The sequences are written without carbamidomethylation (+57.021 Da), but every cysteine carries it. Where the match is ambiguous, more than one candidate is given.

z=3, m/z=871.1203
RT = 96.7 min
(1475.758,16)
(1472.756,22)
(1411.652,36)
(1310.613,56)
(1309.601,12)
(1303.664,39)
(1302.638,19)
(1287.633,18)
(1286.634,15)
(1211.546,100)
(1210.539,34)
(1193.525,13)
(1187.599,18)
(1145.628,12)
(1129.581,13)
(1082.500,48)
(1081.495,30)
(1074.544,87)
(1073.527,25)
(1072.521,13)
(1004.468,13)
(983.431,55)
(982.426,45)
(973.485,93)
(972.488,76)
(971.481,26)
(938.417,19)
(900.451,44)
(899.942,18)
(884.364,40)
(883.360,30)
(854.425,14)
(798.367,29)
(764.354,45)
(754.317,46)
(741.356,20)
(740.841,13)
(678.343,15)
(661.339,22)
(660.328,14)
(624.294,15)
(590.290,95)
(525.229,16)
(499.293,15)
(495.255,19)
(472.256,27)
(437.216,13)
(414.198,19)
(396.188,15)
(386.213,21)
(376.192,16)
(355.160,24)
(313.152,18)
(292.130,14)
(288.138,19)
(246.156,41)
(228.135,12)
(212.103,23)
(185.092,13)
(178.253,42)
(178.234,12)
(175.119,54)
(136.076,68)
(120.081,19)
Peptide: VGMVLAIEPMVNAGTHEVYTLPNR 0.90
Mods: none
Molecular formula: C115H187N31O34S2
Calculated monoisotopic mass: 2610.3298 Da
Error: +3.5 ppm
Explained intensity: 17%
Bonds covered: 6 of 23
From protein: Methionine aminopeptidase (map, Q2RFR9)
Measured neutral mass: 2610.339 Da
Stretches of unproven order: V1-M3, V4-E8, P9-A13, G14-T20, P22-N23
Matched peaks:
136.076,Imm-Y
175.119,y1
288.138,b3
386.213,y3
499.293,y4
899.942,y16^2
973.485,y8-H2O
1286.634,y11
1287.633,y11 isotope
Likely also present: GTATTVEVVEGMEFDR, charge 2, m/z 870.91; its peaks: y6 754.317, y7 883.360, y8 982.426, y9 1081.495, y10 1210.539, y11 1309.601

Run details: The origin of the sample is Moorella thermoacetica ATCC 39073. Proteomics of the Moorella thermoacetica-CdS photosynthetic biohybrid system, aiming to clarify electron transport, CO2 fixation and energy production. Experimental condition: strain: ATCC 39073. Enzyme used for proteolysis: trypsin. These are HCD spectra acquired on Orbitrap Fusion Lumos.